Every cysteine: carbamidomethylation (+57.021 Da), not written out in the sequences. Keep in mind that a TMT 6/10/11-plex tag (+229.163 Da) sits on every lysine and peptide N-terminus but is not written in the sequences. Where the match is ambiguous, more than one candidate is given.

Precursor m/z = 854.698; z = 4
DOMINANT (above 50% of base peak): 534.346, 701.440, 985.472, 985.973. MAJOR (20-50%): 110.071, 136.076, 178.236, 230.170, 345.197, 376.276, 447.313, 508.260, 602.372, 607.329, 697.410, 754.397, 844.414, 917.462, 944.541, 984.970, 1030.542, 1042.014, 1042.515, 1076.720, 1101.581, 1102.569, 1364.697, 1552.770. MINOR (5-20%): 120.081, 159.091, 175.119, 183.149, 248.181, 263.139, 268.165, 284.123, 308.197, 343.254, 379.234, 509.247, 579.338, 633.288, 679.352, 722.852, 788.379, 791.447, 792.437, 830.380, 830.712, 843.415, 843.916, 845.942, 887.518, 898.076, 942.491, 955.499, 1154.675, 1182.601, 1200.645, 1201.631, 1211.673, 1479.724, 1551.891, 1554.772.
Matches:
  ITSAVWGPLGECIIAGHEGGELNQYSAK (90%)
Modifications: only the fixed ones
Molecular formula: C146[13C]8H241N37[15N]2O46S
Calculated monoisotopic mass: 3414.7648 Da
Intensity explained: 32%
Bonds covered: 11 of 27
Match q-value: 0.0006
Protein match: Eukaryotic translation initiation factor 3 subunit I (EIF3I, A0ABI8ALP4)
Neutral mass: 3414.763 Da
Order not fixed by the main ion series: T2-A4, P8-L9, G10-E21, L22-Q24
Annotated peaks:
- 376.28: y1
- 447.31: y2
- 534.35: y3
- 697.41: y4
- 343.25: b1
- 602.37: b4
- 701.44: b5
- 887.52: b6
- 944.54: b7
- 1154.68: b9
- 1182.60: b21^2+
- 268.17: int GPL
- 110.07: immonium H
- 136.08: immonium Y
- 159.09: immonium W
- 230.17: cleaved tag

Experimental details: The material is from Felis catus. Conditions of this sample: material: kidney medulla. Enzyme used for proteolysis: trypsin. Recorded on Orbitrap Fusion Lumos.